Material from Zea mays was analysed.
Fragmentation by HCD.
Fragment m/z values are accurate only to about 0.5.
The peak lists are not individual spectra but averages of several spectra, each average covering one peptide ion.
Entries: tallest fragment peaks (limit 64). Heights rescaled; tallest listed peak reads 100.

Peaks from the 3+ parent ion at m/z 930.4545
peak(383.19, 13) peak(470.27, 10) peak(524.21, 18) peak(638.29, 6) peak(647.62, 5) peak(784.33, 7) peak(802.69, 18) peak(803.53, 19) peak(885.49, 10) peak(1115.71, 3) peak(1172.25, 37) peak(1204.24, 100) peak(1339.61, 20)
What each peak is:
  383.19 b4+
  524.21 y4+
  638.29 a6+
  784.33 y6+
  885.49 y7+
  1204.24 y20++
  1339.61 y11+
Proposed sequence: VALVPWADM[Oxidation]LNHSPEVETFLDFDK (uncertain, 55%) / VALVPW[Oxidation]ADMLNHSPEVETFLDFDK (outside chance, 5%)
Too few site-determining ions to place the modification firmly.